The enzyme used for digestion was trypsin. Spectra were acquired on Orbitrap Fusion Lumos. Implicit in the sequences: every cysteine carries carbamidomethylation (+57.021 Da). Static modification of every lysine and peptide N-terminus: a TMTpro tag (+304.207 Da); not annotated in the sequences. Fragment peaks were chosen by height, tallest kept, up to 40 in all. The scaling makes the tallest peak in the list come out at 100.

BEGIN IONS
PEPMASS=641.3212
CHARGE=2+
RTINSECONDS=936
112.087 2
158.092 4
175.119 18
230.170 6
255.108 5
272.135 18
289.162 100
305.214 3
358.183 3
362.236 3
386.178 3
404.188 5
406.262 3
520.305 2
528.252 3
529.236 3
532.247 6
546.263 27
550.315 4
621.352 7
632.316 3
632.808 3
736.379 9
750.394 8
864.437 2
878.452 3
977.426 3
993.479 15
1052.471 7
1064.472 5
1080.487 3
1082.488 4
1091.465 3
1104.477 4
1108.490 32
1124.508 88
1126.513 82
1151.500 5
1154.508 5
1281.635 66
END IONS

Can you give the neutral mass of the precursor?
The calculation (m/z − 1.00728) × 2 returns 1280.628 Da.

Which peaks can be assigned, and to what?
175.119 (y1), 289.162 (y2), 404.188 (y3), 532.247 (y4), 362.236 (b1), 550.315 (b3), 621.352 (b4), 750.394 (b5), 878.452 (b6), 993.479 (b7), 158.092 (y1-NH3), 272.135 (y2-NH3), 386.178 (y3-H2O), 632.316 (prec-H2O(2+)), 632.808 (prec-NH3(2+)), 1281.635 (prec), 112.087 (Imm-R-NH3), 305.214 (tag ion)

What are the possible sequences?
GTSAEQDNR (very high, 99%)

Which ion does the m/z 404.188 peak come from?
At m/z 404.188: y3, corresponding to the last 3 residues (DNR), charge 1+.